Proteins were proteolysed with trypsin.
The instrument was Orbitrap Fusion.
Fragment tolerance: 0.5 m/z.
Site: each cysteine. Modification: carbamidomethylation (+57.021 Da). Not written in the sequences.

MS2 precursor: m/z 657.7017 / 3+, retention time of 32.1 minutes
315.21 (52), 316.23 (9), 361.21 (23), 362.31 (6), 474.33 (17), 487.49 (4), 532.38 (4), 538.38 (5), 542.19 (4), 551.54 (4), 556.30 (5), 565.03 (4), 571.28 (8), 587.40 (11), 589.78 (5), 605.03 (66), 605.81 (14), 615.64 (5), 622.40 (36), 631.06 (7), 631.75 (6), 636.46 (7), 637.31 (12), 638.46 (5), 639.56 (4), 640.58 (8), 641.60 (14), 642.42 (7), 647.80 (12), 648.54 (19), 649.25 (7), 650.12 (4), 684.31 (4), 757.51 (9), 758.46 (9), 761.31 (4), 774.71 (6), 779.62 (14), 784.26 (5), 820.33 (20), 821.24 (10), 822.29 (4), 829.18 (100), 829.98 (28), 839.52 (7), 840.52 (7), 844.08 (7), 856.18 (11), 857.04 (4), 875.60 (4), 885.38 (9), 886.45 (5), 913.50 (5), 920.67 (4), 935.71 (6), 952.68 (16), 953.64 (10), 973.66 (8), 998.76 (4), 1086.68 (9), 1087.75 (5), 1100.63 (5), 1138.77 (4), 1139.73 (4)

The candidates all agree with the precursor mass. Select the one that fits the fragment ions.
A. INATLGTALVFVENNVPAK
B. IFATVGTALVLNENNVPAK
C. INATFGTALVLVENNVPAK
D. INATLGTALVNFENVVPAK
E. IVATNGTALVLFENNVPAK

B (IFATVGTALVLNENNVPAK). Matches among the b and y ions: 3 for A, 13 for B, 4 for C, 2 for D and 5 for E.

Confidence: almost certain, 99%
Fragment annotation:
315.21: y3
885.38: y8
641.60: y12(2+)
856.18: y17(2+)
532.38: b5
973.66: b10
487.49: b10(2+)
1086.68: b11
779.62: b15(2+)
829.18: b16(2+)
571.28: b6-H2O
820.33: y16(2+) or b16-H2O(2+)
886.45: y8 isotope
1087.75: b11 isotope